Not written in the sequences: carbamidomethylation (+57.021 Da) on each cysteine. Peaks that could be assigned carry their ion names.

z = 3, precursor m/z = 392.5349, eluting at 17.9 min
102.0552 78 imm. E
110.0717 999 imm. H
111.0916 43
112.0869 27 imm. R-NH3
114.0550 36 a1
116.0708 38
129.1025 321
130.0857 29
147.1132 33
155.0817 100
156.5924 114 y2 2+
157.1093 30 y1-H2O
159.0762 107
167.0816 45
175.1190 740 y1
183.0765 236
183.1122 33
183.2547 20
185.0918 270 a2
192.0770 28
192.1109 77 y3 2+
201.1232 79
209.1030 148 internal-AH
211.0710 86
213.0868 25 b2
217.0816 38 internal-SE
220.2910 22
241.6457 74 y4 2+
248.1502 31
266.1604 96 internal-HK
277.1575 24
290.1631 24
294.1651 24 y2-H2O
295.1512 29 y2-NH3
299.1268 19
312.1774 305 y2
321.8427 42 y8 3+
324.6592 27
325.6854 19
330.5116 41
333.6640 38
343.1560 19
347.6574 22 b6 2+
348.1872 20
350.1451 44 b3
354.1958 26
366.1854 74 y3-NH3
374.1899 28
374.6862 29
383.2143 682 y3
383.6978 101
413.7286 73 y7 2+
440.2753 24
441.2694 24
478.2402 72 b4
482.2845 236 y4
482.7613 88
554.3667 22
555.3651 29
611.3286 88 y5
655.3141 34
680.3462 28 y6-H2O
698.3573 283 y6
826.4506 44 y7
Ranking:
1. [Delta:H(2)C(2)]-DAHKSEVAHR | 0.85
Modifications: an acetaldehyde adduct on the N-terminus; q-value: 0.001; Taxon: Homo sapiens; Observed mass: 1174.583 Da

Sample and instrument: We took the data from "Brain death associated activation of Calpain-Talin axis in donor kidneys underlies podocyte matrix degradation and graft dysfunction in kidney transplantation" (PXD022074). Sampled organism(s): Homo sapiens. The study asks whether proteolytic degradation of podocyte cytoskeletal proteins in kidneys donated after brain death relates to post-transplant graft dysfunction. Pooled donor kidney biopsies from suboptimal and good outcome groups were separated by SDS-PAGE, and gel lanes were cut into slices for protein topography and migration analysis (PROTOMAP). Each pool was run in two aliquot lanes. Sample details: run type: fraction series; material: kidney cortex biopsy, pooled; fraction: gel slice 10. Cleaved with trypsin. Recorded on Q Exactive HF.